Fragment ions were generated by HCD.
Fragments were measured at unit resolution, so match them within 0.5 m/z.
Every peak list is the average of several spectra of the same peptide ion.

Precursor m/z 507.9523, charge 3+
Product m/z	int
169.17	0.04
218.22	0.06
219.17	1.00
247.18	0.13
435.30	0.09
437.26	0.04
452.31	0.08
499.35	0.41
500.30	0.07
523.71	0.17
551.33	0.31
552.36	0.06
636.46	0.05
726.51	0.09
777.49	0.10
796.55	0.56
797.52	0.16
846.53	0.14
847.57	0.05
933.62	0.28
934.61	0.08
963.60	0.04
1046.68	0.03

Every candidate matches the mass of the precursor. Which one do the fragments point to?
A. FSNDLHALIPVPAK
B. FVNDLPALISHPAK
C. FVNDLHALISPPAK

Best fit: C
A count of matched b and y ions gives 1 for A, 6 for B and 8 for C.

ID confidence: confident
Ions assigned: y2 218.22; a2 219.17; b2 247.18; y5 499.35; y5 M+1 500.30; y10 2+ 523.71; b6 726.51; y8 796.55; y9 933.62; y9 M+1 934.61; y10 1046.68